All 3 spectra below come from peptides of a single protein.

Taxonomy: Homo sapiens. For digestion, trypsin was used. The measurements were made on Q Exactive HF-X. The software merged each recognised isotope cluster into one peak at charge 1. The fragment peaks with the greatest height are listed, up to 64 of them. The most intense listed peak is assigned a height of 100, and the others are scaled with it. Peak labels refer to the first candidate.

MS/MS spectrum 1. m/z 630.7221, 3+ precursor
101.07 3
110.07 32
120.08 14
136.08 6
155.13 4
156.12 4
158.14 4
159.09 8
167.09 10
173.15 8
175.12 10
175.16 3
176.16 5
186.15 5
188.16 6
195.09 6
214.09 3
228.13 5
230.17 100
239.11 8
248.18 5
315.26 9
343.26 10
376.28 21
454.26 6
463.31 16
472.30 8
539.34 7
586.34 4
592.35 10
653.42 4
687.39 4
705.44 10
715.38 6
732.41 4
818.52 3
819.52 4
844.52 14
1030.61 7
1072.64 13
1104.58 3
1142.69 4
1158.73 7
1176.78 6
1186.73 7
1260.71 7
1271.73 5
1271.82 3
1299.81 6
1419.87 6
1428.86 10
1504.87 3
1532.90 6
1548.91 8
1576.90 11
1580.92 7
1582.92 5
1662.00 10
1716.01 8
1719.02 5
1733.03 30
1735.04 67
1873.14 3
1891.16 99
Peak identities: 376.28 = y1 +K[TMT6plex], 463.31 = y2 +S, 592.35 = y3 +E, 705.44 = y4 +L, 818.52 = y5 +L, 343.26 = b1 +[TMT6plex]-L, 472.30 = b2 +E, 586.34 = b3 +N, 715.38 = b4 +E, 1072.64 = b5 +K[TMT6plex], 315.26 = a1, 687.39 = a4, 230.17 = whole tag
Putative peptide: [TMT6plex]-LENEK[TMT6plex]LLESK[TMT6plex], secure

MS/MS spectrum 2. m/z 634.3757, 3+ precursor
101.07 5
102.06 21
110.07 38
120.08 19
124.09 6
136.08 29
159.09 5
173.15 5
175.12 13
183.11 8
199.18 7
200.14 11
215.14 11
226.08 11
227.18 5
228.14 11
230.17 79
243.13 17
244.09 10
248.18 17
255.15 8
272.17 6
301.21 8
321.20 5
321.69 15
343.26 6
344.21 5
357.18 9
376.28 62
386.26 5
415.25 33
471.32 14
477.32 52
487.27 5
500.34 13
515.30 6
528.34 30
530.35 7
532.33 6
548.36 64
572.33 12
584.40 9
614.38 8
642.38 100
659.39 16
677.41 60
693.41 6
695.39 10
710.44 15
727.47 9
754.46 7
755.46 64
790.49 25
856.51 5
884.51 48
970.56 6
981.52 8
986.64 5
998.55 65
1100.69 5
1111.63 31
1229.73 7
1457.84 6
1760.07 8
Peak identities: 376.28 = y1 +K[TMT6plex], 477.32 = y2 +T, 548.36 = y3 +A, 677.41 = y4 +E, 790.49 = y5 +L, 301.21 = b1 +[TMT6plex]-A, 415.25 = b2 +N, 528.34 = b3 +L, 642.38 = b4 +N, 755.46 = b5 +L, 884.51 = b6 +E, 998.55 = b7 +N, 1111.63 = b8 +L, 530.35 = y3-H2O, 659.39 = y4-H2O, 981.52 = b7-NH3, 500.34 = a3, 727.47 = a5, 856.51 = a6, 970.56 = a7, 199.18 = internal-LL-CO, 200.14 = internal-NL-CO, 215.14 = internal-LE-CO, 226.08 = internal-EN-H2O, 227.18 = internal-LL, 228.14 = internal-NL, 243.13 = internal-LE, 244.09 = internal-EN, 357.18 = internal-NLE, 102.06 = immonium E, 230.17 = whole tag
Putative peptide: [TMT6plex]-ANLNLENLLEATK[TMT6plex], secure

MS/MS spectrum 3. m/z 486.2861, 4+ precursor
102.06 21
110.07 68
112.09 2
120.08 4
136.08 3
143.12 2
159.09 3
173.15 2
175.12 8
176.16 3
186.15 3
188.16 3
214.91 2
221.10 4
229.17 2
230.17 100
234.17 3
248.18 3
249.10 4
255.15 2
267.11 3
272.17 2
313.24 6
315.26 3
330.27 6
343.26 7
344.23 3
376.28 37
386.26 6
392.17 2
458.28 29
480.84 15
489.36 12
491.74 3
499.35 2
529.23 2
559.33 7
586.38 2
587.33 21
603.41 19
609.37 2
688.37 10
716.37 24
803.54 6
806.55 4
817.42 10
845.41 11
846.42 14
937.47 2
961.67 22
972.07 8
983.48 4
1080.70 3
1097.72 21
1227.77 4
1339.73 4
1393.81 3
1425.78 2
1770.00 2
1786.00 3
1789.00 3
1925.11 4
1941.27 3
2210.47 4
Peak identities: 376.28 = y1 +K[TMT6plex], 489.36 = y2 +L, 603.41 = y3 +N, 480.84 = y4 2+ +K[TMT6plex], 1097.72 = y5 +H, 343.26 = b1 +[TMT6plex]-L, 458.28 = b2 +D, 587.33 = b3 +E, 716.37 = b4 +E, 845.41 = b5 +E, 491.74 = b6 2+ +H, 1339.73 = b7 +K[TMT6plex], 586.38 = y3-NH3, 1080.70 = y5-NH3, 315.26 = a1, 559.33 = a3, 688.37 = a4, 817.42 = a5, 249.10 = internal-EH-H2O, 267.11 = internal-EH, 609.37 = internal-HK[TMT6plex]N, 102.06 = immonium E, 110.07 = immonium H, 230.17 = whole tag
Putative peptide: [TMT6plex]-LDEEEHK[TMT6plex]NLK[TMT6plex], secure

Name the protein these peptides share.
Kinesin-like protein KIF15 (KIF15, Q9NS87).

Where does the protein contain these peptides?
ANLNLENLLEATK (626-638), LDEEEHKNLK (733-742), LENEKLLESK (851-860).

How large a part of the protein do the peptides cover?
Residue count: 33 covered of 1388 total (2%).